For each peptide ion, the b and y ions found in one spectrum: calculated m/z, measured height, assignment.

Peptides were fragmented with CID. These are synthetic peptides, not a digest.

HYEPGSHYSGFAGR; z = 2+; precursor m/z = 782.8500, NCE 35
1135.528 | 100 y11
1264.571 | 36 y12
568.268 | 22 y11++
714.321 | 17 y13++
301.130 | 16 b2
430.172 | 11 b3
757.363 | 7 y7
594.299 | 5 y6
894.422 | 5 y8
1427.634 | 5 y13
632.789 | 4 y12++
971.401 | 3 b8
1038.475 | 3 y10
507.267 | 2 y5
671.278 | 2 b6
808.337 | 2 b7
981.454 | 2 y9
519.741 | 1 y10++
584.246 | 1 b5
1058.433 | 1 b9
1262.522 | 1 b11
1390.581 | 1 b13

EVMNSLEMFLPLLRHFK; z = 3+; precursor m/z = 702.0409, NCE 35
815.961 | 100 y13++
872.982 | 97 y14++
938.502 | 86 y15++
715.902 | 69 y11++
772.445 | 67 y12++
651.381 | 31 y10++
455.785 | 25 y7++
512.327 | 11 y8++
585.861 | 8 y9++
229.118 | 3 b2

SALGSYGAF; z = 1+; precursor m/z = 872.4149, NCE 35
707.336 | 100 b8
714.346 | 49 y7
601.262 | 23 y6
579.277 | 20 b6
636.299 | 16 b7
457.208 | 12 y4
544.240 | 12 y5
416.214 | 3 b5
785.383 | 3 y8
329.182 | 1 b4

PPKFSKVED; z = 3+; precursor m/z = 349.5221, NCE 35
475.253 | 100 y8++
457.261 | 47 b8++
343.205 | 44 b6++
134.045 | 13 y1
392.739 | 8 b7++
724.351 | 7 y6
323.208 | 5 b3
577.283 | 4 y5
235.642 | 3 b4++
362.679 | 3 y6++
426.727 | 3 y7++
490.251 | 3 y4
195.113 | 1 b2
263.087 | 1 y2
279.158 | 1 b5++
685.403 | 1 b6

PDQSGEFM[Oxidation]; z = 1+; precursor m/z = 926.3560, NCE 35
761.310 | 100 b7
614.242 | 64 b6
586.218 | 21 y5
714.276 | 17 y6
341.146 | 16 b3
313.122 | 9 y2
428.178 | 7 b4
829.303 | 7 y7
485.199 | 6 b5
499.186 | 4 y4

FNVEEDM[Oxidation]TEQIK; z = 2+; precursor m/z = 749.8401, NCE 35
1138.493 | 100 y9
1009.451 | 59 y8
1237.562 | 44 y10
880.408 | 42 y7
619.272 | 39 b5
262.119 | 34 b2
1352.568 | 26 b11
361.187 | 23 b3
1239.483 | 21 b10
618.346 | 19 y5
517.298 | 16 y4
765.381 | 16 y6
881.335 | 16 b7
490.230 | 15 b4
388.255 | 14 y3
734.299 | 11 b6
1111.425 | 10 b9
260.197 | 8 y2
982.382 | 4 b8
569.750 | 1 y9++

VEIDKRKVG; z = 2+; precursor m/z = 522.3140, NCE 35
408.259 | 100 y7++
484.798 | 55 b8++
587.399 | 51 y5
435.264 | 34 b7++
472.780 | 33 y8++
815.510 | 32 y7
229.118 | 30 b2
702.426 | 30 y6
294.203 | 23 y5++
457.229 | 19 b4
459.304 | 11 y4
371.216 | 7 b6++
741.425 | 7 b6
230.156 | 4 y4++
342.202 | 4 b3
303.203 | 3 y3
351.716 | 3 y6++
869.520 | 3 b7
944.552 | 2 y8
175.108 | 1 y2
585.324 | 1 b5

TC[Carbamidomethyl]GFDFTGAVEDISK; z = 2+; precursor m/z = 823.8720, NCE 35
1385.658 | 100 y13
919.473 | 92 y9
1181.568 | 85 y11
1066.542 | 70 y10
591.298 | 43 y5
690.367 | 41 y6
581.202 | 28 b5
761.404 | 21 y7
1056.446 | 21 b10
1328.637 | 21 y12
462.256 | 20 y4
728.271 | 17 b6
1413.599 | 17 b13
773.348 | 13 y14++
957.377 | 13 b9
262.086 | 12 b2
818.425 | 12 y8
1185.488 | 12 b11
466.175 | 11 b4
1300.515 | 11 b12
319.107 | 8 b3
347.229 | 8 y3
1500.631 | 5 b14
886.340 | 4 b8
234.145 | 3 y2
693.333 | 3 y13++
664.822 | 2 y12++
829.319 | 1 b7

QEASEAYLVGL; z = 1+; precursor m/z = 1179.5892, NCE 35
991.473 | 100 b9
892.405 | 33 b8
1048.495 | 30 b10
764.419 | 10 y7
779.321 | 8 b7
616.257 | 7 b6
635.376 | 5 y6
922.488 | 2 y9

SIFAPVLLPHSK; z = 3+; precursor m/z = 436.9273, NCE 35
554.829 | 100 y10++
201.123 | 8 b2
445.777 | 6 y8++
481.295 | 3 y9++
419.229 | 2 b4
468.257 | 2 y4